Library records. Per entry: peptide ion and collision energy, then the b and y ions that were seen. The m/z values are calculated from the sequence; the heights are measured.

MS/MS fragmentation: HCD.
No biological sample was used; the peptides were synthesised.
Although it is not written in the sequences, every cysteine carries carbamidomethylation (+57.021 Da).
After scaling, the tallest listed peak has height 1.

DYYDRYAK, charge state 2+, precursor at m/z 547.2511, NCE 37
147.11 0.20 "y1"
218.15 0.07 "y2"
269.16 0.01 "y4^2"
279.10 0.15 "b2"
357.15 0.01 "b5^2"
381.21 0.04 "y3"
408.21 0.10 "y6^2"
489.74 0.12 "y7^2"
537.31 0.21 "y4"
652.34 0.35 "y5"
713.29 0.15 "b5"
815.40 1.00 "y6"
876.35 0.08 "b6"
947.39 0.07 "b7"
978.47 0.07 "y7"

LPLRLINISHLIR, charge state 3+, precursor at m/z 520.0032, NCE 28
175.12 0.07 "y1"
211.14 0.05 "b2"
269.68 0.16 "y4^2"
288.20 0.06 "y2"
297.21 0.03 "b5^2"
313.19 0.17 "y5^2"
353.75 0.02 "b6^2"
369.73 0.05 "y6^2"
401.29 0.18 "y3"
410.77 0.27 "b7^2"
426.76 0.05 "y7^2"
467.32 0.07 "b8^2"
480.33 0.02 "b4"
510.83 0.07 "b9^2"
538.35 0.43 "y4"
539.84 0.01 "y9^2"
579.36 0.08 "b10^2"
593.41 0.05 "b5"
617.89 0.03 "y10^2"
625.38 0.45 "y5"
635.90 0.06 "b11^2"
674.43 0.28 "y11^2"
692.45 0.02 "b12^2"
706.50 0.05 "b6"
722.96 1.00 "y12^2"
738.46 0.07 "y6"
820.54 0.30 "b7"
852.51 0.08 "y7"
933.62 0.08 "b8"
1020.66 0.07 "b9"

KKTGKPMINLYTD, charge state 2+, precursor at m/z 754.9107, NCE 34
134.04 0.09 "y1"
235.09 1.00 "y2"
257.20 0.46 "b2"
358.24 0.15 "b3"
398.16 0.19 "y3"
415.27 0.22 "b4"
442.77 0.10 "b8^2"
499.79 0.33 "b9^2"
543.36 0.52 "b5"
556.34 0.58 "b10^2"
637.87 0.33 "b11^2"
640.41 0.05 "b6"
688.39 0.12 "b12^2"
771.45 0.16 "b7"
884.54 0.28 "b8"
966.46 0.07 "y8"
998.58 0.20 "b9"
1111.67 0.25 "b10"
1151.58 0.02 "y10"
1252.62 0.08 "y11"
1274.73 0.12 "b11"
1380.72 0.02 "y12"

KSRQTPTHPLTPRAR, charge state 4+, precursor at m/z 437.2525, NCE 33
175.12 0.10 "y1"
250.16 0.02 "y4^2"
270.84 0.03 "y7^3"
300.68 0.02 "y5^2"
301.17 0.02 "b5^2"
316.52 0.05 "y8^3"
357.22 0.02 "y6^2"
382.56 0.02 "y10^3"
400.22 0.08 "b7^2"
405.75 1.00 "y7^2"
468.75 0.10 "b8^2"
474.28 0.11 "y8^2"
524.80 0.05 "y9^2"
539.97 0.15 "y14^3"
573.33 0.08 "y10^2"
573.82 0.07 "b10^2"
600.36 0.02 "y5"
601.34 0.03 "b5"
799.44 0.03 "b7"
810.49 0.04 "y7"

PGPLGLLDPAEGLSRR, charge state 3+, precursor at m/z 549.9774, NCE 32
155.08 0.18 "b2"
175.12 0.09 "y1"
252.13 0.06 "b3"
294.68 0.04 "y5^2"
365.22 0.07 "b4"
422.24 0.04 "b5"
443.25 1.00 "y8^2"
500.76 0.06 "y9^2"
535.32 0.04 "b6"
557.30 0.18 "y10^2"
588.36 0.03 "y5"
613.85 0.12 "y11^2"
642.36 0.82 "y12^2"
648.41 0.01 "b7"
698.90 0.27 "y13^2"
747.43 0.18 "y14^2"
763.43 0.10 "b8"
775.94 0.46 "y15^2"
885.49 0.09 "y8"
1000.52 0.01 "y9"

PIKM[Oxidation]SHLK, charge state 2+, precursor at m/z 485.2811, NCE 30
147.11 0.44 "y1"
211.14 0.40 "b2"
260.20 0.18 "y2"
339.24 0.05 "b3"
355.69 0.06 "b6^2"
380.21 0.26 "y6^2"
397.26 0.06 "y3"
412.23 0.24 "b7^2"
436.75 0.22 "y7^2"
484.29 0.12 "y4"
486.27 0.04 "b4"
631.32 0.29 "y5"
710.37 0.09 "b6"
759.42 1.00 "y6"
872.50 0.26 "y7"

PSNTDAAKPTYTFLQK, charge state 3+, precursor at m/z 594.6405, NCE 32
147.11 0.64 "y1"
185.09 0.43 "b2"
275.17 0.24 "y2"
299.14 0.21 "b3"
388.26 0.16 "y3"
400.18 0.17 "b4"
499.27 0.61 "y8^2"
515.21 0.36 "b5"
535.32 0.15 "y4"
586.25 0.13 "b6"
636.37 0.15 "y5"
657.28 0.22 "b7"
742.39 0.17 "y13^2"
785.38 0.11 "b8"
799.41 0.51 "y14^2"
799.43 0.51 "y6"
818.40 0.12 "b15^2"
842.93 0.74 "y15^2"
997.54 1.00 "y8"

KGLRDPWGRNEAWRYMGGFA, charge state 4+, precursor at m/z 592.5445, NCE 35
186.12 0.01 "b2"
237.12 0.16 "y2"
285.67 0.12 "b5^2"
294.14 0.01 "y3"
394.22 0.01 "b10^3"
437.23 0.01 "b11^3"
455.31 0.01 "b4"
570.34 0.42 "b5"
574.97 0.03 "b14^3"
629.32 0.02 "b15^3"
655.34 0.03 "b11^2"
673.00 0.03 "b16^3"
690.86 0.02 "b12^2"
692.01 0.06 "b17^3"
711.02 1.00 "b18^3"
728.02 0.02 "y18^3"
747.03 0.29 "y19^3"
757.85 0.03 "y13^2"
760.04 0.28 "b19^3"
850.89 0.02 "y14^2"
899.42 0.18 "y15^2"

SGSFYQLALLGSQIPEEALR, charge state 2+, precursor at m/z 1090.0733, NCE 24
175.12 0.04 "y1"
288.20 0.02 "y2"
359.24 0.05 "y3"
379.16 0.01 "b4"
488.28 0.02 "y4"
542.22 0.04 "b5"
670.28 0.06 "b6"
714.38 0.82 "y6"
783.37 0.12 "b7"
827.46 0.18 "y7"
854.40 0.19 "b8"
901.00 0.04 "y16^2"
955.52 0.11 "y8"
967.49 0.31 "b9"
1042.55 0.22 "y9"
1080.57 0.36 "b10"
1099.57 1.00 "y10"
1137.59 0.10 "b11"
1212.66 0.41 "y11"
1224.63 0.05 "b12"
1325.74 0.30 "y12"
1352.68 0.07 "b13"
1396.78 0.26 "y13"
1465.77 0.28 "b14"
1509.86 0.12 "y14"
1637.92 0.06 "y15"

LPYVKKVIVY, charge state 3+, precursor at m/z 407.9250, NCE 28
182.08 0.35 "y1"
211.14 0.04 "b2"
281.15 0.12 "y2"
301.19 0.01 "b5^2"
365.24 0.01 "b6^2"
374.21 0.02 "b3"
414.77 0.12 "b7^2"
424.78 0.01 "y7^2"
471.31 0.03 "b8^2"
493.30 0.01 "y4"
506.32 0.10 "y8^2"
520.85 0.04 "b9^2"
554.84 1.00 "y9^2"
601.37 0.01 "b5"
621.40 0.03 "y5"
729.47 0.01 "b6"
749.49 0.06 "y6"
828.53 0.10 "b7"
848.56 0.08 "y7"
941.62 0.01 "b8"
1011.62 0.02 "y8"

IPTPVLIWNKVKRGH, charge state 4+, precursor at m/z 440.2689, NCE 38
156.08 1.00 "y1"
211.14 0.21 "b2"
213.10 0.15 "y2"
280.17 0.08 "y7^3"
298.68 0.04 "y5^2"
312.19 0.22 "b3"
362.73 0.15 "y6^2"
369.20 0.18 "y3"
379.89 0.02 "y9^3"
409.24 0.10 "b4"
419.75 0.39 "y7^2"
482.96 0.06 "y12^3"
497.29 0.54 "y4"
508.31 0.45 "b5"
512.79 0.97 "y8^2"
569.34 0.46 "y9^2"
596.36 0.62 "y5"
621.40 0.10 "b6"
625.88 0.50 "y10^2"
675.41 0.22 "y11^2"
723.94 0.21 "y12^2"
724.46 0.47 "y6"
774.46 0.03 "y13^2"
838.50 0.51 "y7"
1024.58 0.47 "y8"
1137.66 0.13 "y9"
1250.75 0.08 "y10"

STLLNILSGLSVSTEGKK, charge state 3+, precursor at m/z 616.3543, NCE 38
147.11 0.10 "y1"
189.09 0.40 "b2"
275.21 0.03 "y2"
302.17 0.14 "b3"
332.23 0.24 "y3"
415.26 0.03 "b4"
418.23 0.03 "y8^2"
461.27 0.17 "y4"
529.30 0.07 "b5"
546.80 0.12 "y11^2"
562.32 0.21 "y5"
603.34 0.11 "y12^2"
642.38 0.08 "b6"
649.35 0.71 "y6"
748.42 0.31 "y7"
835.45 0.70 "y8"
948.54 0.19 "y9"
1005.56 0.48 "y10"
1092.59 1.00 "y11"
1205.67 0.45 "y12"
1318.76 0.03 "y13"

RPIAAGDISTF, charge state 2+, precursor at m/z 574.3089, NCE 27
166.09 0.76 "y1"
254.16 0.02 "b2"
267.13 0.54 "y2"
341.19 0.11 "b7^2"
354.17 0.08 "y3"
367.25 0.05 "b3"
397.73 0.08 "b8^2"
438.28 0.04 "b4"
441.25 0.12 "b9^2"
467.25 0.05 "y4"
491.77 0.01 "b10^2"
509.32 0.07 "b5"
566.34 0.02 "b6"
681.37 1.00 "b7"
794.45 0.77 "b8"
881.48 0.77 "b9"
982.53 0.41 "b10"